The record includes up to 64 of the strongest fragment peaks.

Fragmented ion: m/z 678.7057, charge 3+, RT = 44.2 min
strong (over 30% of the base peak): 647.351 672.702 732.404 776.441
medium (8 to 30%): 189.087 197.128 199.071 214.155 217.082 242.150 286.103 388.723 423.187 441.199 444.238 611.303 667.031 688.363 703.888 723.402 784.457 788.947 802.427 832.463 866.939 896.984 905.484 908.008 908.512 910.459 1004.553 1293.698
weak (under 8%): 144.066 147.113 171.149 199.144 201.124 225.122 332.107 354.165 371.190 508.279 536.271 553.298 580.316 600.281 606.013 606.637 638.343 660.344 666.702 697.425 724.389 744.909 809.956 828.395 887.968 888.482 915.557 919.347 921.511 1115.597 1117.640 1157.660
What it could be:
  QLESIGIPQFHSPVGSPLK [near certain]
Molecular formula: C93H148N24O27; Theoretical neutral mass: 2033.0946 Da; Bond coverage: 11 of 18; Observed mass: 2033.095 Da; Residues whose order the peaks leave open: Q1-L2, P8-F10, P13-P17
Explained peaks: 147.113 = y1, 697.425 = y7, 784.457 = y8, 921.511 = y9, 1293.698 = y12, 647.351 = y12 2+, 703.888 = y13 2+, 732.404 = y14 2+, 788.947 = y15 2+, 832.463 = y16 2+, 896.984 = y17 2+, 242.150 = b2, 371.190 = b3, 887.968 = b17 2+, 638.343 = y12-H2O 2+, 225.122 = b2-NH3, 354.165 = b3-NH3, 441.199 = b4-NH3, 553.298 = b5-H2O, 611.303 = b6-NH3, 723.402 = b7-H2O, 724.389 = b7-NH3, 660.344 = b12-H2O 2+, 214.155 = a2, 672.702 = p-H2O 3+, 189.087 = int(ES-CO), 197.128 = int(PV), 199.071 = int(ES-H2O), 201.124 = int(SI), 217.082 = int(ES)

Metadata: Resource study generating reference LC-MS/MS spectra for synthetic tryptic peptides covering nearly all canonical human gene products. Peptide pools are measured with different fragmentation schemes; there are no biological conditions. Experimental condition: run type: standard. Spectra were acquired by HCD fragmentation. Source: synthetic peptides.